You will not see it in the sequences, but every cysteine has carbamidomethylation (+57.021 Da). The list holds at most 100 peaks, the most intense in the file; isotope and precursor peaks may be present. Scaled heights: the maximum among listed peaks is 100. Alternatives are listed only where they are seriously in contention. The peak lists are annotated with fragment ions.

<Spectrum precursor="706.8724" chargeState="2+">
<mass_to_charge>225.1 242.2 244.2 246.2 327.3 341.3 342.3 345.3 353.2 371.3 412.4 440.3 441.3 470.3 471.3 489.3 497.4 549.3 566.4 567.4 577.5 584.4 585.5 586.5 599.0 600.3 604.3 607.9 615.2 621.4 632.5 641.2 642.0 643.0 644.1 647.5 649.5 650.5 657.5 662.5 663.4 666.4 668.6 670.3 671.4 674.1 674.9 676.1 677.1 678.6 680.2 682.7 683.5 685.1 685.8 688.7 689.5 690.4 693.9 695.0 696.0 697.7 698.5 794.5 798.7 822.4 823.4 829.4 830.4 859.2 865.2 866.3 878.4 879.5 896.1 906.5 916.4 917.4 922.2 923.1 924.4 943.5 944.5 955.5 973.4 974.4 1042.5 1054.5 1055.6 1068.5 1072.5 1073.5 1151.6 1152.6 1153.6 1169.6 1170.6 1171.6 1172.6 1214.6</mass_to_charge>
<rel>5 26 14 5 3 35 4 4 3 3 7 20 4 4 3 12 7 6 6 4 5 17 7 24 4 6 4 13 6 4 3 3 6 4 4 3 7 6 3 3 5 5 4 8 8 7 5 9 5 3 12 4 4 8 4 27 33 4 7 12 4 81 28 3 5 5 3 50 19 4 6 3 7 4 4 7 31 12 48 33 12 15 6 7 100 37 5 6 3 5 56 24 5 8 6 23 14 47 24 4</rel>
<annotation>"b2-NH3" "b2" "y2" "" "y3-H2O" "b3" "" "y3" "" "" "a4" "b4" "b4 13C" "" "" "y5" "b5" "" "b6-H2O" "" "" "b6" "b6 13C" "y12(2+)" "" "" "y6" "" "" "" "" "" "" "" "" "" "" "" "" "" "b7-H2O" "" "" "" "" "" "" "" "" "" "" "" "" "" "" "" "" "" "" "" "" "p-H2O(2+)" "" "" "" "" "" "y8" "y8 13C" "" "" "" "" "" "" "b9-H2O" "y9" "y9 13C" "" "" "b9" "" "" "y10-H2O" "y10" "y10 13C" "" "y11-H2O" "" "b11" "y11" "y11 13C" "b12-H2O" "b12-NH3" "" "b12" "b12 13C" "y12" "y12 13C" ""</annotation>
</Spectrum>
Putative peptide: LQVVGSPQDGSTPK
ID confidence: confident
Alternatives: none
Modified residues: none
Chemical formula: C60H101N17O22
Calculated monoisotopic mass: 1411.7307 Da
Precursor mass error: -0.3 ppm
Explained intensity: 62%
Backbone bonds with an ion: 9 of 13
Neutral mass: 1411.730 Da
Order not shown by the fragments: L1-Q2, P7-Q8, G10-S11, P13-K14

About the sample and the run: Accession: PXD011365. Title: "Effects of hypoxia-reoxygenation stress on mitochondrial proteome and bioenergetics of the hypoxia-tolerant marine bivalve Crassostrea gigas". The sample analysed here came from Magallana gigas. Sample conditions: material: gill mitochondria; extract: phosphoprotein-enriched mitochondrial proteins. The enzyme used for digestion was trypsin. Expect fragment mass errors of up to 0.5 m/z.